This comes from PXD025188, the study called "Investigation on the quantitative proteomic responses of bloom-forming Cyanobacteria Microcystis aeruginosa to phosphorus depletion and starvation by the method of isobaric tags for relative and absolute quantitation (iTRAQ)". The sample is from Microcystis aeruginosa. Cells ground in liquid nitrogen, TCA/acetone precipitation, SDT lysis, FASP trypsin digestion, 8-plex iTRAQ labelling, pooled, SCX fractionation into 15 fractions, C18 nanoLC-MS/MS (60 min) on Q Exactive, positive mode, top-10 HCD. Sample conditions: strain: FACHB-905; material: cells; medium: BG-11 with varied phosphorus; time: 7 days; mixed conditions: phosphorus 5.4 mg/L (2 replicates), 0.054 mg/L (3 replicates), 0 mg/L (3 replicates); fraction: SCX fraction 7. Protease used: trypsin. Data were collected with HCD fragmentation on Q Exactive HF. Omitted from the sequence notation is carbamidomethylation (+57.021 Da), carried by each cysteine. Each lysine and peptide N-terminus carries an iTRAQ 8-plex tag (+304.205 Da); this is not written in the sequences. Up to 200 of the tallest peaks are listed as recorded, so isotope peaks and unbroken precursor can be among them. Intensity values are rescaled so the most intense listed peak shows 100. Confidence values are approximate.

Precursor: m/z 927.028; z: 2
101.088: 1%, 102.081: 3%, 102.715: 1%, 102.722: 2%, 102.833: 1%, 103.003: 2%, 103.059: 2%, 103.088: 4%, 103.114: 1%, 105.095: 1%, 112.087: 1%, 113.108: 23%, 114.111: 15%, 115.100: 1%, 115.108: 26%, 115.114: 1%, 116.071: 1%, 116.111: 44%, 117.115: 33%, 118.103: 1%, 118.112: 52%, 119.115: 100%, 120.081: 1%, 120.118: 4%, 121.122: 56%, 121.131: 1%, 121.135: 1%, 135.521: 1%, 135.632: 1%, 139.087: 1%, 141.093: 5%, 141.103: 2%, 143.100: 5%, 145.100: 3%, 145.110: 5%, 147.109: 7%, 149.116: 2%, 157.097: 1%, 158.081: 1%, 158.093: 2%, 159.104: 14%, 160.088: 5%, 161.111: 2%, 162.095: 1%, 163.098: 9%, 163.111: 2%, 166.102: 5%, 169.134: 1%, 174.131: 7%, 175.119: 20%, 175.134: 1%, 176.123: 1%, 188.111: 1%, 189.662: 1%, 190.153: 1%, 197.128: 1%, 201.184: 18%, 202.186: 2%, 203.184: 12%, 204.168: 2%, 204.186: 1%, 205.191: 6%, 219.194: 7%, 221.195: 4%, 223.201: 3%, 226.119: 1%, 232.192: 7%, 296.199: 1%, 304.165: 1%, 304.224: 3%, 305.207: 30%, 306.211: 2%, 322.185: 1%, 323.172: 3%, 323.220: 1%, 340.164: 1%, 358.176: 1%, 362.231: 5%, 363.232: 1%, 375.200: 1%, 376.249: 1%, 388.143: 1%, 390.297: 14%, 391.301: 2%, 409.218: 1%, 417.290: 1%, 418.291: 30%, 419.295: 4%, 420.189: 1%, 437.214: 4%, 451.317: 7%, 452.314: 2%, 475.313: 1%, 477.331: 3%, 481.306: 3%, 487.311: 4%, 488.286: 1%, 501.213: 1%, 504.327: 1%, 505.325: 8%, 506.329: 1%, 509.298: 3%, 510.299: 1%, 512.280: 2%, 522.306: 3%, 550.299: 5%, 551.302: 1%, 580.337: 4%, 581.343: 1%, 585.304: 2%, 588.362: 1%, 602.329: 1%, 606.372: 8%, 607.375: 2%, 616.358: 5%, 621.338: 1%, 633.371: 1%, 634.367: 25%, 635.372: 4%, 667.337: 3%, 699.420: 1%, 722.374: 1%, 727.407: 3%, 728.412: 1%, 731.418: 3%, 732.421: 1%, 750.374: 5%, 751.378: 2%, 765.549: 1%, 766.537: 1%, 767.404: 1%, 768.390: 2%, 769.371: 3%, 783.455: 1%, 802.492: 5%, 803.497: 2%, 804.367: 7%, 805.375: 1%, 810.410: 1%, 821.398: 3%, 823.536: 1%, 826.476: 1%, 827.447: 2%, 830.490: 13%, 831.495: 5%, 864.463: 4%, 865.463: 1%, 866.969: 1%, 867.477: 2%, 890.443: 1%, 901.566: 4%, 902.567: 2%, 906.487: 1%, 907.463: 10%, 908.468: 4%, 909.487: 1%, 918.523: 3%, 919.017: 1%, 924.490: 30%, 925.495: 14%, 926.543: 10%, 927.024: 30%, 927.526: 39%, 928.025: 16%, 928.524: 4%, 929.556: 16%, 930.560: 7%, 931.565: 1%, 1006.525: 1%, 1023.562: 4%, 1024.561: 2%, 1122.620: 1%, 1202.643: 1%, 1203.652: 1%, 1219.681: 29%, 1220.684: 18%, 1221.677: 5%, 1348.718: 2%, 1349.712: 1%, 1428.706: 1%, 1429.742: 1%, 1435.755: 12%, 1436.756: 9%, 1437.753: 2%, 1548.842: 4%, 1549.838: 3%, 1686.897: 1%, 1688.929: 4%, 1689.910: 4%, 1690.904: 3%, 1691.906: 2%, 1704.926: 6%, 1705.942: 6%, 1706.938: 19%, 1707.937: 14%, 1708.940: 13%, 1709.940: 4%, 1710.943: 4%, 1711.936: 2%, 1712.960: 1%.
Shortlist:
1. ISEPVVPPQNIAER (prob. 0.90)
Modified residues: only the fixed ones; Elemental formula: C75[13C]7H137N22[15N]O25; Calculated monoisotopic mass: 1852.0361 Da; Share of listed intensity explained: 68%; Protein match: Water-soluble carotenoid protein (MAE_18910, B0JWN3); Location: 174-187
Fragment annotation: y1 at 175.119, y2 at 304.165, y3 at 375.200, y4 at 488.286, y5 at 602.329, y7 at 827.447, y8 at 924.490, y9 at 1023.562, y9^2 at 512.280, y10 at 1122.620, y11 at 1219.681, y12 at 1348.718, y13 at 1435.755, b1 at 418.291, b2 at 505.325, b3 at 634.367, b4 at 731.418, b5 at 830.490, b6 at 929.556, y1-17 at 158.093, y3-17 at 358.176, y5-17 at 585.304, y7-17 at 810.410, y8-18 at 906.487, y8-17 at 907.463, y9-17 at 1006.525, y11-17 at 1202.643, b2-18 at 487.311, b3-18 at 616.358, a1 at 390.297, a2 at 477.331, a3 at 606.372, a5 at 802.492, a6 at 901.566, parent-17^2 at 918.523, parent^2 at 927.024, PV-28 internal at 169.134, PV internal at 197.128, PQ internal at 226.119, PVV internal at 296.199, PPQ internal at 323.172, PQN internal at 340.164, PPQN internal at 437.214, PPQNI internal at 550.299, PPQNIA internal at 621.338, imm. R-17 at 112.087, reporter ion at 113.108, reporter ion at 114.111, reporter ion at 115.108, reporter ion at 115.114, reporter ion at 116.111, reporter ion at 117.115, reporter ion at 118.103, reporter ion at 118.112, reporter ion at 119.115, reporter ion at 120.118, reporter ion at 121.122, y1 isotope at 176.123, a1 isotope at 391.301, b1 isotope at 419.295, b2 isotope at 506.329, PPQNI internal isotope at 551.302, a3 isotope at 607.375, b3 isotope at 635.372, b4 isotope at 732.421, a5 isotope at 803.497, b5 isotope at 831.495, a6 isotope at 902.567, y8-17 isotope at 908.468, parent-17^2 isotope at 919.017, y8 isotope at 925.495, parent^2 isotope at 927.526, parent^2 2nd isotope at 928.025, parent^2 3rd isotope at 928.524, b6 isotope at 930.560, b6 2nd isotope at 931.565, y9 isotope at 1024.561, y11-17 isotope at 1203.652, y11 isotope at 1220.684, y11 2nd isotope at 1221.677, y12 isotope at 1349.712, y13 isotope at 1436.756, y13 2nd isotope at 1437.753